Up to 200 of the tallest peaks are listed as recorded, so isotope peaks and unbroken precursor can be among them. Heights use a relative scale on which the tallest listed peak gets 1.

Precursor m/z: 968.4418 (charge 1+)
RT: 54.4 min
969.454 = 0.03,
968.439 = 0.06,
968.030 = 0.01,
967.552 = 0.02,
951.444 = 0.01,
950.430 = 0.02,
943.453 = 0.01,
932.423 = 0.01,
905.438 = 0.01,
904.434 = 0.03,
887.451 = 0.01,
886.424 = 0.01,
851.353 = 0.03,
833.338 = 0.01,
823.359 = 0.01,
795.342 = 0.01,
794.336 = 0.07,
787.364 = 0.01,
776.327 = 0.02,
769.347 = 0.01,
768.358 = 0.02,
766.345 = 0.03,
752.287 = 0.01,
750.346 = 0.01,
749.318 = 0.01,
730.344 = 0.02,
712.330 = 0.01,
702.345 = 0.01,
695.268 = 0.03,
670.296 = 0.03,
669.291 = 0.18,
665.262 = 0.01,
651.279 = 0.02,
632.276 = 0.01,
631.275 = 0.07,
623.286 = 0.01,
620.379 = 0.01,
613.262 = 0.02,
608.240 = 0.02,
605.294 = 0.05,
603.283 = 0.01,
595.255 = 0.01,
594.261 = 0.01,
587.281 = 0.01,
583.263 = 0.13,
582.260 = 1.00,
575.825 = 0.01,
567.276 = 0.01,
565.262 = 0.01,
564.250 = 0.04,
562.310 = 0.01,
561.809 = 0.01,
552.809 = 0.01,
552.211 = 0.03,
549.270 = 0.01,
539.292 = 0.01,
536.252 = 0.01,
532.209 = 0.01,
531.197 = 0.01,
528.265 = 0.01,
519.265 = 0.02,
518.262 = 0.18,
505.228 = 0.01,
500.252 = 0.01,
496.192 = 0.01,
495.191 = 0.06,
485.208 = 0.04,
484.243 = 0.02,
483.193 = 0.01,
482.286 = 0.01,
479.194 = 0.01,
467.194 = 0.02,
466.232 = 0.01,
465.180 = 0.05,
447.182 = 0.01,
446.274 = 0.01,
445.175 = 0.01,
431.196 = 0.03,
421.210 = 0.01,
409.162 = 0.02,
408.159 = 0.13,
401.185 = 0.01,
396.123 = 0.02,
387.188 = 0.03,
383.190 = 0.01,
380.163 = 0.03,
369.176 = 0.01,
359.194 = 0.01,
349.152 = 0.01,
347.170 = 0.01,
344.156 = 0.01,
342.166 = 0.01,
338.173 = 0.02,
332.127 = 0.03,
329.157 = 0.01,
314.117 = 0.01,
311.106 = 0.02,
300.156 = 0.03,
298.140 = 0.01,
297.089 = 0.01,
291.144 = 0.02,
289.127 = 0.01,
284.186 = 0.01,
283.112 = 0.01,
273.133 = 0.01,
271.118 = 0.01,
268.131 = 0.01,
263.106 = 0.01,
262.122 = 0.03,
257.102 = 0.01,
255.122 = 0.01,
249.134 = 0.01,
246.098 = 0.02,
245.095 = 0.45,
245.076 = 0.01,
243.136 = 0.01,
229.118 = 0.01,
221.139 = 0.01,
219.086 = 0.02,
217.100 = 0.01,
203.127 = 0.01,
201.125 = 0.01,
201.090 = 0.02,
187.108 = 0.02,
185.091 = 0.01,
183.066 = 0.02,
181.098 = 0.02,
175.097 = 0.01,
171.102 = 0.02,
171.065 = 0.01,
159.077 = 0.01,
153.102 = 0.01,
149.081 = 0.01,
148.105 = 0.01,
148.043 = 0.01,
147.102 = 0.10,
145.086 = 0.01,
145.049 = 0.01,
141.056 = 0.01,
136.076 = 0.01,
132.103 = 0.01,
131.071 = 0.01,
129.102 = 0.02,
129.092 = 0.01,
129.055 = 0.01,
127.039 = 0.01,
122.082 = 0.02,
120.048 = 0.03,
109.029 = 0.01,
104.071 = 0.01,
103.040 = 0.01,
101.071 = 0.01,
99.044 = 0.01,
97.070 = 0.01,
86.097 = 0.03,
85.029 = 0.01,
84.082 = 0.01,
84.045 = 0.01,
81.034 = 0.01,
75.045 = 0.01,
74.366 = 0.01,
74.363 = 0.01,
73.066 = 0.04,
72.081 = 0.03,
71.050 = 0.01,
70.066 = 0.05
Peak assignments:
  338.173 y3
  485.208 y4
  582.260 y5
  669.291 y6
  768.358 y7
  201.090 b2
  300.156 b3
  387.188 b4
  484.243 b5
  631.275 b6
  794.336 b7
  851.353 b8
  421.210 y4-64
  467.194 y4-18
  518.262 y5-64
  605.294 y6-64
  651.279 y6-18
  750.346 y7-18
  369.176 b4-18
  466.232 b5-18
  567.276 b6-64
  613.262 b6-18
  730.344 b7-64
  776.327 b7-18
  787.364 b8-64
  359.194 a4
  603.283 a6
  766.345 a7
  950.430 p-18
  968.439 p
  185.091 internal SP
  187.108 internal VS
  201.125 internal EV-28
  217.100 internal PM[+15.9949]-28
  229.118 internal EV
  245.095 internal PM[+15.9949]
  283.112 internal M[+15.9949]Y-28
  311.106 internal M[+15.9949]Y
  314.117 internal SPM[+15.9949]-18
  332.127 internal SPM[+15.9949]
  408.159 internal PM[+15.9949]Y
  431.196 internal VSPM[+15.9949]
  465.180 internal PM[+15.9949]YG
  495.191 internal SPM[+15.9949]Y
  70.066 immonium P
  72.081 immonium V
  84.045 immonium E-18
  136.076 immonium Y
  246.098 internal PM[+15.9949] iso1
  409.162 internal PM[+15.9949]Y iso1
  496.192 internal SPM[+15.9949]Y iso1
  519.265 y5-64 iso1
  583.263 y5 iso1
  632.276 b6 iso1
  670.296 y6 iso1
  795.342 b7 iso1
Likeliest peptide: AEVSPM[+15.9949]YGV
ID confidence: firm
PTMs: oxidation on M6; Error: +2.5 ppm; Explained intensity: 74%; Backbone bonds with an ion: 7 of 8; Source protein: Growth hormone-inducible transmembrane protein (GHITM, Q9H3K2); Location: 302-310; Taxon: Homo sapiens

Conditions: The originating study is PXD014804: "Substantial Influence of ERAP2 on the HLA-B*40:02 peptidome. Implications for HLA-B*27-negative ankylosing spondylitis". The analysed material came from Homo sapiens. Experimental condition: strain: HMy2.C1R transfected with HLA-B*40:02; material: B lymphoblastoid cells; extract: HLA class I-bound peptides (W6/32 immunoaffinity, acid elution). No digest: the peptides were measured without adding a protease. How were the spectra acquired? On Q Exactive, using HCD.